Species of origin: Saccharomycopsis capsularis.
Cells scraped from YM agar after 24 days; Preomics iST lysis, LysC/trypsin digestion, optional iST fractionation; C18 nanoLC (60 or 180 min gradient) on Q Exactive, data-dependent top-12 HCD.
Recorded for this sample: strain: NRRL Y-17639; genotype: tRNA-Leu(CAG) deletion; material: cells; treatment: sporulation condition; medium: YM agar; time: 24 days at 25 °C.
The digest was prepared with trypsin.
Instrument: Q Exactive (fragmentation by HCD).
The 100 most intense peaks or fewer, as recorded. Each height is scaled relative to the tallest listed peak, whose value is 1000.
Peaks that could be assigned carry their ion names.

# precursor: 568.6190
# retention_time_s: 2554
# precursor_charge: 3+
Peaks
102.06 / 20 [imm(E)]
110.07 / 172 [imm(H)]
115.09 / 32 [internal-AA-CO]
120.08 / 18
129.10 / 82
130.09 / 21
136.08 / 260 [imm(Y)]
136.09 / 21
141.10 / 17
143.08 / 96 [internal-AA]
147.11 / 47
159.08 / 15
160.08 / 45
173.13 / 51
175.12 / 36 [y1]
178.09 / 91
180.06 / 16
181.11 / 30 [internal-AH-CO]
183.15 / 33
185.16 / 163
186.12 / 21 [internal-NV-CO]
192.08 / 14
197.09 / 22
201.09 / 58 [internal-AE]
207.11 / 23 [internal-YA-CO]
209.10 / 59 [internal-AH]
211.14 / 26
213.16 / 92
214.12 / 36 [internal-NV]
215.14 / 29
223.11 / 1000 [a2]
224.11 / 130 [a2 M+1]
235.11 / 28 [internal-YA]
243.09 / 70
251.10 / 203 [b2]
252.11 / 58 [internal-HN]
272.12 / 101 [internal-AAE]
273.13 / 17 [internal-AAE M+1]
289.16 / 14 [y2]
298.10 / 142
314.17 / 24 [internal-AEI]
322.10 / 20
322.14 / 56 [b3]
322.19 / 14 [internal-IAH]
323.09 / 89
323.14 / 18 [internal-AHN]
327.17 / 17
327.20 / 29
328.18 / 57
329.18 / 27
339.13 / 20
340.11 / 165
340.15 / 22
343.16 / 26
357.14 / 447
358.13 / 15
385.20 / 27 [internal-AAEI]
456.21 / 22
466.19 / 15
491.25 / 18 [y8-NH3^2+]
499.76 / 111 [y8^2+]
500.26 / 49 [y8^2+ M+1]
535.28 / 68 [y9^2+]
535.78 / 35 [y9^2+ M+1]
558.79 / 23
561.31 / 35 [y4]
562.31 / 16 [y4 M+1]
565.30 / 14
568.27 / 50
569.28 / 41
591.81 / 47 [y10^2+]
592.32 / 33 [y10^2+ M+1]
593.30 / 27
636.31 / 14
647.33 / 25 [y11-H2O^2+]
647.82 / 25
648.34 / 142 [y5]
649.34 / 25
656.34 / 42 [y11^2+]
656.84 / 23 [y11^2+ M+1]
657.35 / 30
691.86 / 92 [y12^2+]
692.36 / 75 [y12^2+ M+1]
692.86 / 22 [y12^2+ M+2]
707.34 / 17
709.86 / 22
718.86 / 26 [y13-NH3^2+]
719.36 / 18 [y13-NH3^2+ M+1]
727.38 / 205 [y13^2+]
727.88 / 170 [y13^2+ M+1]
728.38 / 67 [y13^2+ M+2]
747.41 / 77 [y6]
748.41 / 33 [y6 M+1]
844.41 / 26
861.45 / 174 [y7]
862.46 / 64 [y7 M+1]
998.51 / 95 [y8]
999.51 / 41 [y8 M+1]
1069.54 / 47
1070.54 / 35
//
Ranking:
1. SYAAEIAHNVSSK(+57.02)NR | likely, 75%